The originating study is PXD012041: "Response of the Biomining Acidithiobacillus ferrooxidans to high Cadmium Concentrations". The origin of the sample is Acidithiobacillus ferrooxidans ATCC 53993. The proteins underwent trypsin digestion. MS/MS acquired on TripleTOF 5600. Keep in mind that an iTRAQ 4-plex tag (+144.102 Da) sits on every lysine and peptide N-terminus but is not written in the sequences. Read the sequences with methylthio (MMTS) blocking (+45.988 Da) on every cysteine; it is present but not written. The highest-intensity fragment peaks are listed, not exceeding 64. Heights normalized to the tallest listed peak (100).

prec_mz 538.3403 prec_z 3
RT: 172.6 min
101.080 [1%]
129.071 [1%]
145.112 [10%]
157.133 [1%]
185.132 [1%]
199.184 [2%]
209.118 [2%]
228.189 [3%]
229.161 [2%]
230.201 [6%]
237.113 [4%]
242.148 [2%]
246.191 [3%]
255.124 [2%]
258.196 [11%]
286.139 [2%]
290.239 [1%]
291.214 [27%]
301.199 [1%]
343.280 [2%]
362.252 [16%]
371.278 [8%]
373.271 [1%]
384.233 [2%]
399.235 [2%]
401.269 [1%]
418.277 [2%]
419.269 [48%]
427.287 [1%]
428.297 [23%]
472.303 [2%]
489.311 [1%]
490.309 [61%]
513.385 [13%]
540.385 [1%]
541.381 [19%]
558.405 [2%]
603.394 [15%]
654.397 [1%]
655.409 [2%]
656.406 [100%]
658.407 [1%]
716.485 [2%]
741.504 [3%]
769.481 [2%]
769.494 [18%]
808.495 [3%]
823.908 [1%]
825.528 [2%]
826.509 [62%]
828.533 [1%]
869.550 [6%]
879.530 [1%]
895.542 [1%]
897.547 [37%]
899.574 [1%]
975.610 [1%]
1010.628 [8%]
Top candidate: LLGLDLGALIAGAK
Confidence: confident
Intensity explained: 88%
From protein: Chaperone protein ClpB (clpB, A0A2W1KKW6)
Location: 237-250
Taxon: Acidithiobacillus ferrooxidans
Observed mass: 1611.999 Da
Order not fixed by the main ion series: none
Ion assignments: 291.214 -> y1+; 362.252 -> y2+; 419.269 -> y3+; 490.309 -> y4+; 603.394 -> y5+; 716.485 -> y6+; 258.196 -> b1+; 371.278 -> b2+; 428.297 -> b3+; 541.381 -> b4+; 656.406 -> b5+; 769.494 -> b6+; 826.509 -> b7+; 897.547 -> b8+; 1010.628 -> b9+; 808.495 -> b7-H2O+; 879.530 -> b8-H2O+; 230.201 -> a1+; 343.280 -> a2+; 513.385 -> a4+; 869.550 -> a8+; 242.148 -> int LGA; 286.139 -> int GLD